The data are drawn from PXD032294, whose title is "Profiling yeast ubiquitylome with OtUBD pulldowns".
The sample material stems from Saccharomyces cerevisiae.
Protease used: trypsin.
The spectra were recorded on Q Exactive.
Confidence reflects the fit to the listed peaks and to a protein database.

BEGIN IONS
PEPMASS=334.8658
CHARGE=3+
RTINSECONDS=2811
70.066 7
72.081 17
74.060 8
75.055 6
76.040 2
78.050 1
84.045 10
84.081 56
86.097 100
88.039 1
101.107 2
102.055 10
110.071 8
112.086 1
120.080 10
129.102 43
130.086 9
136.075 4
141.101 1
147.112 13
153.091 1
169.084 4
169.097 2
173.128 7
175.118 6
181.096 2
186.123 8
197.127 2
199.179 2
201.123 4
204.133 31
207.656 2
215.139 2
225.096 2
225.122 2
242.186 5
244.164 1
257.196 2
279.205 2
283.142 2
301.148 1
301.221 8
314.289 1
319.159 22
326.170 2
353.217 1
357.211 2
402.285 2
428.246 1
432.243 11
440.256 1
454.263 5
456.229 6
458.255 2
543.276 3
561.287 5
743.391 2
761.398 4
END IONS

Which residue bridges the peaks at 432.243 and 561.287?
The two peaks differ by 129.044; this matches glutamate (E), residue mass 129.043.

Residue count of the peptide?
It has 9 residues.

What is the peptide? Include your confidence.
1. IKTVELDGK | 99%

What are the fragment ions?
72.081 immonium V
74.060 y1 2+
84.045 immonium E-H2O
84.081 immonium K-NH3
86.097 immonium L/I
88.039 immonium D
101.107 immonium K
102.055 immonium E
129.102 y1-H2O
130.086 y1-NH3
147.112 y1
173.128 int(TV-CO)
186.123 y2-H2O
201.123 int(TV)
204.133 y2
242.186 b2
301.148 y3-H2O
319.159 y3
432.243 y4
543.276 y5-H2O
561.287 y5
743.391 y7-H2O
761.398 y7

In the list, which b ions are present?
b2.

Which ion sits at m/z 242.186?
m/z 242.186 is due to b2, that is, the first 2 residues (IK), charge 1+.